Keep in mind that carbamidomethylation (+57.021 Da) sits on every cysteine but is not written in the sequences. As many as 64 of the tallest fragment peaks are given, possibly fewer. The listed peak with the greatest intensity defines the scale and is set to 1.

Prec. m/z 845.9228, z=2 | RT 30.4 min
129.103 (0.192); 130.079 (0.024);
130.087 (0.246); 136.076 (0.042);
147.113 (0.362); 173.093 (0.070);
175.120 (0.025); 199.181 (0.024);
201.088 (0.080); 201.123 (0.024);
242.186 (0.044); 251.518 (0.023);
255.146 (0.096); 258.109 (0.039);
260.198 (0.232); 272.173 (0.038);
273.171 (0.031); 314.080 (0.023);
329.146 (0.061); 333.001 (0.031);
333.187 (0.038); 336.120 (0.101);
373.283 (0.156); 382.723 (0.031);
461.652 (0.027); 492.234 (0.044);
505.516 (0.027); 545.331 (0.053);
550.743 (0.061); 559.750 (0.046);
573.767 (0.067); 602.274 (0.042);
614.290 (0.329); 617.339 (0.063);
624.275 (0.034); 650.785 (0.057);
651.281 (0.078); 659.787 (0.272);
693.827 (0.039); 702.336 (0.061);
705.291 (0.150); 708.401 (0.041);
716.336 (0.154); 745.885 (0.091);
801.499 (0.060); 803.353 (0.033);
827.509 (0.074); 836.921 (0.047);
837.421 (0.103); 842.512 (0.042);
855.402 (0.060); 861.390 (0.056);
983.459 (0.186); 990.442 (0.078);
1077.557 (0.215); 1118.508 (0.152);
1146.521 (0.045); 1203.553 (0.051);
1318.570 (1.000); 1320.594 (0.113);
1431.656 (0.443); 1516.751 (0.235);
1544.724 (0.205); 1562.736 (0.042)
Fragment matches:
y1-H2O 129.103
y1-NH3 130.087
imm(Y) 136.076
y1 147.113
a2 173.093
b2 201.088
y2-H2O 242.186
EQ internal 258.109
y2 260.198
b3 329.146
YGD internal 336.120
y3 373.283
b9(2+) 492.234
y5 545.331
b10(2+) 573.767
b11(2+) 602.274
b5 614.290
y11(2+) 617.339
b12-H2O(2+) 650.785
b12-NH3(2+) 651.281
b12(2+) 659.787
y6 708.401
b13(2+) 716.336
y13(2+) 745.885
precursor-H2O(2+) 836.921
precursor-NH3(2+) 837.421
b8 855.402
b9 983.459
y10 1077.557
b10 1146.521
b11 1203.553
b12 1318.570
b13 1431.656
a14 1516.751
b14 1544.724
Candidate: AEQERPGSQYGDLIK, 99%
Precursor mass error: -0.7 ppm
Bond coverage: 11 of 14
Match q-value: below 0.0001
Source protein: Uridylate kinase (FUG_LOCUS425948, A0A679NCY0)
Location: 107-121

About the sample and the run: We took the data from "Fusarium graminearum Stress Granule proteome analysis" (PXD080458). Organism of origin: Fusarium graminearum. Sample conditions: extract: stress granule-enriched fraction. Cleavage enzyme: trypsin. Which instrument? Q Exactive.